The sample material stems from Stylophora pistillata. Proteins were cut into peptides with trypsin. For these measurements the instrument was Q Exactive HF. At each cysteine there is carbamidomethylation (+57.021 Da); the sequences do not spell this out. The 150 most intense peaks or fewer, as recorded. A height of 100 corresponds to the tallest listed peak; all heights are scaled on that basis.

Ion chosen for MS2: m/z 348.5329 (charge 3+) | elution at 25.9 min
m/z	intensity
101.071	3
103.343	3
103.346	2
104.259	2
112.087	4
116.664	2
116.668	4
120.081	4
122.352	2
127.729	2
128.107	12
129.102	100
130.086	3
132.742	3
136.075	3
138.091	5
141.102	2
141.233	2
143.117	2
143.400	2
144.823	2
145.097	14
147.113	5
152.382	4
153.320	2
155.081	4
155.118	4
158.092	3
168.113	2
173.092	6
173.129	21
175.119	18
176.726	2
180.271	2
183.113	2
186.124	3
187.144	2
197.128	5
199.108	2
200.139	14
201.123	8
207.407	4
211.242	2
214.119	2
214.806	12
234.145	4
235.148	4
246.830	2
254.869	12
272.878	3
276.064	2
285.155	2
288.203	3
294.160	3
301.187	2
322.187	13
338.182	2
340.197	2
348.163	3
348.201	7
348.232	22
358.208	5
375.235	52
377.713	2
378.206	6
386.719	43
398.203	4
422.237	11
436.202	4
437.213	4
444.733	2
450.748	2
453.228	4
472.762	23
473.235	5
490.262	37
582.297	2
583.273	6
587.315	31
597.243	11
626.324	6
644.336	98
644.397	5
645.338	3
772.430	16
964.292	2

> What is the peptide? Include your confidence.
VTAKGPN(deam)SIR
Certainty: 99%
Other candidates: nothing close

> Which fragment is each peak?
| m/z | ion |
|---|---|
| 112.09 | imm R-17 |
| 145.10 | internal TA-28 |
| 155.08 | internal GP |
| 158.09 | y1-17 |
| 173.09 | internal TA |
| 173.13 | a2 |
| 175.12 | y1 |
| 183.11 | b2-18 |
| 186.12 | internal KG |
| 200.14 | internal AK |
| 201.12 | b2 |
| 285.16 | y5-18^2 |
| 288.20 | y2 |
| 294.16 | y5^2 |
| 301.19 | internal TAK |
| 358.21 | y3-17 |
| 375.24 | y3 |
| 377.71 | y7-18^2 |
| 378.21 | y7-17^2 |
| 386.72 | y7^2 |
| 398.20 | internal KGPN(deam) |
| 422.24 | y8^2 |
| 472.76 | y9^2 |
| 473.24 | y4-17 |
| 490.26 | y4 |
| 587.32 | y5 |
| 626.32 | y6-18 |
| 644.34 | y6 |
| 645.34 | y6 13C |
| 772.43 | y7 |

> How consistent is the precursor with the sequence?
The error is -0.2 ppm, given a calculated m/z of 348.5330.

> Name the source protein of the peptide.
Protocadherin fat-like protein (L7VWL0), residues 867 to 876 (not unique: other genes encoding it, 1).